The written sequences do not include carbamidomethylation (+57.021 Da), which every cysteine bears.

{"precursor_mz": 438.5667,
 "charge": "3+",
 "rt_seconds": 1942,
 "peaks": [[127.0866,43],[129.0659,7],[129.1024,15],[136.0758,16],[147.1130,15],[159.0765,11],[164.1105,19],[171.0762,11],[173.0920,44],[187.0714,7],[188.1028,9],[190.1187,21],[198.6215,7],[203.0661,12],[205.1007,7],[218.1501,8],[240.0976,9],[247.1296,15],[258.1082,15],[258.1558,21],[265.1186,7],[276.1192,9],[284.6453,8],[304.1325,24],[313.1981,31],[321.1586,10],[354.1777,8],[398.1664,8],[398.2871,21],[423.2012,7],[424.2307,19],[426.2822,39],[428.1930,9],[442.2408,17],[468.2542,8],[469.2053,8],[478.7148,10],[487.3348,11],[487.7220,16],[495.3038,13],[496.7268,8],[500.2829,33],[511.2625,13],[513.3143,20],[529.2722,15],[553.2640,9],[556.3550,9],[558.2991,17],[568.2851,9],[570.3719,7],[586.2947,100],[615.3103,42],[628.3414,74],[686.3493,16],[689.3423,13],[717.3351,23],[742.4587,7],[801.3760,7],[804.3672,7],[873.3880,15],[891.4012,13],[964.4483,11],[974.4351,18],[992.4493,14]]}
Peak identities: y1-H2O+ 129.10, y1+ 147.11, y2+ 218.15, int. ADA 258.11, b3+ 313.20, a4+ 398.29, b4+ 426.28, b5-H2O+ 495.30, y6+ 500.28, b5+ 513.31, y7+ 615.31, b6+ 628.34, y8+ 686.35, y9+ 801.38
Sequence: RVGLSDADAT[-18.0106]GAAK - medium, 75%; alternatively RVGLSDAD[-18.0106]ATGAAK - very low, 10%; alternatively anything else - very low, 15%
Taxon: Trichoplusia ni

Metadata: The origin of the sample is Trichoplusia ni. Digestion enzyme: trypsin. MS2 spectra: HCD, acquired on Orbitrap Exploris 480.